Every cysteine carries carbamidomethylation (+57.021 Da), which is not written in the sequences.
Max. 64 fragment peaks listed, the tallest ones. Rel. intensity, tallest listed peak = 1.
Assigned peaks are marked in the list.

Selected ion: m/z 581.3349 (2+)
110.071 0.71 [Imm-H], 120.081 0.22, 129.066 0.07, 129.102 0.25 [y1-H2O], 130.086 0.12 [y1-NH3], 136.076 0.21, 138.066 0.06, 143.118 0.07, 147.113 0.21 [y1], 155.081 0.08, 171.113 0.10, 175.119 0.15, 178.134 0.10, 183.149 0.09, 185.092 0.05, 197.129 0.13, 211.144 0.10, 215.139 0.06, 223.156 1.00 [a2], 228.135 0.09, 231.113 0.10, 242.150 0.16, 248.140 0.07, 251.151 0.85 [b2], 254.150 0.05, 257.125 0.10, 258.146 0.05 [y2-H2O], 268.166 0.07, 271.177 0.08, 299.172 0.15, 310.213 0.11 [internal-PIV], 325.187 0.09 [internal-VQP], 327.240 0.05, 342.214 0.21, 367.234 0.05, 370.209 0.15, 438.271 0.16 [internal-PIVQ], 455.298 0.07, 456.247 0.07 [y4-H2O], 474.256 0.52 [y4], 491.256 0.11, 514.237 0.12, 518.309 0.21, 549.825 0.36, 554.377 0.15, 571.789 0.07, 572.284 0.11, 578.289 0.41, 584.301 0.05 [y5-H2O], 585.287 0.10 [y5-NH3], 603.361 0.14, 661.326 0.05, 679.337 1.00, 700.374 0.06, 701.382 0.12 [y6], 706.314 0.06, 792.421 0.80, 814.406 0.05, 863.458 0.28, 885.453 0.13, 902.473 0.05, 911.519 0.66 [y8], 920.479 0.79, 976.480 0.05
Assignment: HLPIVQPTEK
How sure: 90%
PTMs: none | Elemental formula: C53H88N14O15 | Precursor mass error: -0.1 ppm | Bond coverage: 4 of 9 | Source protein: Desulfoferrodoxin (GQ588_04810, A0A857DIH4) | Protein positions: 49-58 | Species: Dehalobacter restrictus | Residues the ladder does not order: H1-L2, P3-I4, V5-Q6, P7-E9
Probable co-eluting peptide: AGLGALTSTQSR/2 at m/z 581.31, with 129.07 (b2), 175.12 (y1), 242.15 (b3), 299.17 (b4), 370.21 (b5), 491.26 (y4), 578.29 (y5), 679.34 (y6), 792.42 (y7), 863.46 (y8), 920.48 (y9)

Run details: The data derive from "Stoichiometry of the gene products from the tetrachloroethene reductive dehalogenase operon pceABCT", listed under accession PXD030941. The biological source of the sample is Dehalobacter restrictus. Cleaved with trypsin. Mass spectrometer: Orbitrap Exploris 480. Fragmentation method: HCD.